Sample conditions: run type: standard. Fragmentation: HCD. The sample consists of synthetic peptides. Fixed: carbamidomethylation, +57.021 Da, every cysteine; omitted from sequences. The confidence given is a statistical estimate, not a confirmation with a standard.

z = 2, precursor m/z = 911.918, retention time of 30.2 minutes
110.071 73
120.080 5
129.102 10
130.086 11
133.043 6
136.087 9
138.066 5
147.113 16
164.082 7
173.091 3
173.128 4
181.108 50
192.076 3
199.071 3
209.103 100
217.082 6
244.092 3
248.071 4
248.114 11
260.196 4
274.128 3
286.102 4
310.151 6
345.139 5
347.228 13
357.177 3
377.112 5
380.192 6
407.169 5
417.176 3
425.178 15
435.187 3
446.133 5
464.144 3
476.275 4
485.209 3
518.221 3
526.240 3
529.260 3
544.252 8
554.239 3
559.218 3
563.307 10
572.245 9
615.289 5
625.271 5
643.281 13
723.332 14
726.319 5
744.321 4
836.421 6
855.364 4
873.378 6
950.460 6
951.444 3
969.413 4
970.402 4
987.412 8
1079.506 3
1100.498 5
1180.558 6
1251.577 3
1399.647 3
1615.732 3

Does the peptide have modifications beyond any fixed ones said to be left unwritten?
No, none to report.

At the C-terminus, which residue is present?
Lysine, written K.

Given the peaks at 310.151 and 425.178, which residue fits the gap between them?
Peak-to-peak difference 115.027; matches aspartate (D), residue mass 115.027.

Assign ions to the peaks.
147.113 (y(1) +K); 260.196 (y(2) +I); 347.228 (y(3) +S); 476.275 (y(4) +E); 563.307 (y(5) +S); 723.332 (y(6) +C); 836.421 (y(7) +L); 950.460 (y(8) +N); 1079.506 (y(9) +E); 1180.558 (y(10) +T); 1251.577 (y(11) +A); 209.103 (b(2) +HA); 310.151 (b(3) +T); 425.178 (b(4) +D); 572.245 (b(5) +F); 643.281 (b(6) +A); 744.321 (b(7) +T); 873.378 (b(8) +E); 987.412 (b(9) +N); 1100.498 (b(10) +L); 129.102 (y(1)-H2O); 130.086 (y(1)-NH3); 407.169 (b(4)-H2O); 554.239 (b(5)-H2O); 625.271 (b(6)-H2O); 726.319 (b(7)-H2O); 855.364 (b(8)-H2O); 969.413 (b(9)-H2O); 970.402 (b(9)-NH3); 485.209 (b(9)-H2O^2+); 181.108 (a(2)); 544.252 (a(5)); 615.289 (a(6)); 173.091 (int(AT)); 199.071 (int(TD-H2O)); 217.082 (int(TD)); 244.092 (int(EN)); 248.071 (int(CS)); 345.139 (int(TEN)); 357.177 (int(ENL)); 377.112 (int(CSE)); 435.187 (int(ATDF)); 464.144 (int(CSES)); 110.071 (Imm-H); 120.080 (Imm-F); 133.043 (Imm-C(cam))

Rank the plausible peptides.
HATDFATENLCSESIK (secure)

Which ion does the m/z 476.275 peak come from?
Peak at m/z 476.275, assigned y(4): the last 4 residues (ESIK), charge 1+.

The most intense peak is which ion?
Peak m/z 209.103 -> b(2): the first 2 residues (HA), charge 1+.